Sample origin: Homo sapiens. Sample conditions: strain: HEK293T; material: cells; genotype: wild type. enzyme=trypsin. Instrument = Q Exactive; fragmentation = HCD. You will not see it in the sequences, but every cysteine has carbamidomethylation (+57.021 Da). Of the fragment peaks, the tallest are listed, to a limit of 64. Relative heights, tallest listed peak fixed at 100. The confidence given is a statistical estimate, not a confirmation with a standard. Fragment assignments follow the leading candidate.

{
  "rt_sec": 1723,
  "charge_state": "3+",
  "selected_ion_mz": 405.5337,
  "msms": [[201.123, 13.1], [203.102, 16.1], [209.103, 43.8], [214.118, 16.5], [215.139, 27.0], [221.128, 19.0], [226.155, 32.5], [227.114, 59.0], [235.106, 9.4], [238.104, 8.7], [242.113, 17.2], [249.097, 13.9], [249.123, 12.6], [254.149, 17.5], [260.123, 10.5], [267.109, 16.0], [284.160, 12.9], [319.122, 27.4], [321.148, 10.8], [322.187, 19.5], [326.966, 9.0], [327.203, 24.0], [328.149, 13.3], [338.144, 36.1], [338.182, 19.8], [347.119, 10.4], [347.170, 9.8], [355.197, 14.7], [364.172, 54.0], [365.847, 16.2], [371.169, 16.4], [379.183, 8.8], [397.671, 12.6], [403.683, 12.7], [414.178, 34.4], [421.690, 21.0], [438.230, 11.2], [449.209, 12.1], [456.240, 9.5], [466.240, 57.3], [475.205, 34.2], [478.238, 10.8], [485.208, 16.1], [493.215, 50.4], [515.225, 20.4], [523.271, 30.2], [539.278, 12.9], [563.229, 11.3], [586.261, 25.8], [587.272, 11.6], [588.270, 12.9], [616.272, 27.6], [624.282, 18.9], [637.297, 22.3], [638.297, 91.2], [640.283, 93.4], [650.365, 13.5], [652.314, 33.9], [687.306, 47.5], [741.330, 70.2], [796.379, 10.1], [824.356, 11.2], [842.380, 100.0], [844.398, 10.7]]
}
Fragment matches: 227.114 = y2, 364.172 = y3, 493.215 = y4, 640.283 = y5, 741.330 = y6, 371.169 = y6^2+, 842.380 = y7, 421.690 = y7^2+, 478.238 = y8^2+, 260.123 = b3, 209.103 = y2-18, 475.205 = y4-18, 238.104 = y4-18^2+, 242.113 = b3-18, 355.197 = b4-18, 456.240 = b5-18, 338.144 = EHA internal, 414.178 = FEH internal, 515.225 = TFEH internal
Ranked matches: {"TGTITTFEHAH": 0.99}
Formula: C53H79N15O18
Calculated monoisotopic mass: 1213.5728 Da
Mass error: +5.4 ppm
Backbone bonds with an ion: 7 of 10
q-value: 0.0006
Protein: Elongation factor 2 (EEF2, P13639)
Position in protein: 482-492